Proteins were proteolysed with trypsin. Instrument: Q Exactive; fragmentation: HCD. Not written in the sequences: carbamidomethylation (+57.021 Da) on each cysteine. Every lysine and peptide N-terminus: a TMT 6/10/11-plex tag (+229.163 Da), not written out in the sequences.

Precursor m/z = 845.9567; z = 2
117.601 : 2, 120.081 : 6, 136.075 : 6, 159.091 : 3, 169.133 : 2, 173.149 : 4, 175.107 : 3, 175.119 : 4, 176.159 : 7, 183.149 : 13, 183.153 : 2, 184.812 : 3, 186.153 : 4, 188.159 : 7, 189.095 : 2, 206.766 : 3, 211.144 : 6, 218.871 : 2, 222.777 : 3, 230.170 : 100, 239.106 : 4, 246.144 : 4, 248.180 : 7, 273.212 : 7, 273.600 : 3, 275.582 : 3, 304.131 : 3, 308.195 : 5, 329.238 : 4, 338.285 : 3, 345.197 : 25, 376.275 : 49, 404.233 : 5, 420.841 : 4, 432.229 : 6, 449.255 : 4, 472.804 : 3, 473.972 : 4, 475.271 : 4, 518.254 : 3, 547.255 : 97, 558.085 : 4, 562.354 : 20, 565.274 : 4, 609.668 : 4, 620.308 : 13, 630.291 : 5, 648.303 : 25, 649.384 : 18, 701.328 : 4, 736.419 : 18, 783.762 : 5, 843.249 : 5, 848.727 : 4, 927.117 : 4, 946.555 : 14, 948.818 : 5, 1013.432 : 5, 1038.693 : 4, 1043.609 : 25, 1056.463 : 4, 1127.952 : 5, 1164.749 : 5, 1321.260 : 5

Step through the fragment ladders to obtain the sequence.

For the precursor at m/z 845.9567 in charge state 2+, the neutral mass is 1689.899 Da.

y-ion series, C-terminus onward, starting at 19.018 (water plus a proton):
y1 376.275: +357.257 = K(+229.16)
y2 562.354: +186.079 = W
y3 649.384: +87.030 = S
y4 736.419: +87.035 = S
y6 946.555: +210.136 = a mass that would fit L/I + P
y7 1043.609: +97.054 = P
Last y -> MH+ (whole peptide): 647.30 = a gap (residues unknown)

Series: b; read from: N-terminus; start: a proton (1.007):
b1 345.197: +344.190 = D with the terminal +229.16
b2 432.229: +87.032 = S
b3 547.255: +115.026 = D
b4 648.303: +101.048 = T

These steps get as far as DSDTP[210.136 Da]SSWK, leaving the gaps open.

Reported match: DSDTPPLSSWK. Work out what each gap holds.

210.136 = PL (calculated 210.137)
The peptide's calculated mass is 1689.898 Da.

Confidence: almost certain
Fragment ions: 376.275 is y1 | 562.354 is y2 | 649.384 is y3 | 736.419 is y4 | 946.555 is y6 | 1043.609 is y7 | 345.197 is b1 | 432.229 is b2 | 547.255 is b3 | 648.303 is b4 | 630.291 is b4-H2O | 404.233 is a2 | 620.308 is a4 | 183.149 is int. PL-CO | 211.144 is int. PL | 308.195 is int. PPL | 159.091 is Imm-W | 230.170 is intact tag